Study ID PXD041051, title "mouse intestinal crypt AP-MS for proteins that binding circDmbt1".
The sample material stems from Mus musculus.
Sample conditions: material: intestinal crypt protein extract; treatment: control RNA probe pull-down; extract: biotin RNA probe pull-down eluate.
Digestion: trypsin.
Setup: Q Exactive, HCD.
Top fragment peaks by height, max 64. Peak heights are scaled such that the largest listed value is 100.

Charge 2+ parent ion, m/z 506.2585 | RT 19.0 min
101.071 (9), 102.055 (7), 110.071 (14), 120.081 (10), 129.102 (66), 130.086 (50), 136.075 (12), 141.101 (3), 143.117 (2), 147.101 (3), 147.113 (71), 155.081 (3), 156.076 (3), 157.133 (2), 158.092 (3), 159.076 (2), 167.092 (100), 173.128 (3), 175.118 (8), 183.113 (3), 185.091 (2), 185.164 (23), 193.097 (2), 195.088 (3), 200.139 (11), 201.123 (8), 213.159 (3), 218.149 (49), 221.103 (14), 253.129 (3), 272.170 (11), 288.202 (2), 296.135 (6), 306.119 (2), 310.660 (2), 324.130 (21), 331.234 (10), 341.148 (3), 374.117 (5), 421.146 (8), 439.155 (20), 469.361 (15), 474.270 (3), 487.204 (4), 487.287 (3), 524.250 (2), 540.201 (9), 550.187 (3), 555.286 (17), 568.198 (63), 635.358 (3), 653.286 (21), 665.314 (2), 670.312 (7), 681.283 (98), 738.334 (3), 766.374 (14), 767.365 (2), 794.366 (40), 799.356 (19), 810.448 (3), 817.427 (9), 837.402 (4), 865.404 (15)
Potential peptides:
1. [Carbamidomethyl]-HEDELLAK, moderate
2. H[Carbamidomethyl]EDELLAK, very low
These differ only in where the modification sits.
Protein: Myosin-9 (Myh9, Q8VDD5) | Observed mass: 1010.502 Da
Fragment ions for the leading candidate: 167.092 [a1], 681.283 [b5], 147.113 [y1], 129.102 [y1-H2O], 568.198 [b4], 130.086 [y1-NH3], 218.149 [y2], 794.366 [b6], 324.130 [b2], 653.286 [a5], 439.155 [b3], 865.404 [b7], 766.374 [a6], 110.071 [imm. H], 200.139 [y2-H2O], 331.234 [y3], 540.201 [a4], 817.427 [y7], 421.146 [b3-H2O], 201.123 [y2-NH3], 102.055 [imm. E], 296.135 [a2], 374.117 [int. EDE], 487.204 [int. EDEL], 550.187 [b4-H2O], 195.088 [b1], 341.148 [b5(2+)], 306.119 [b2-H2O]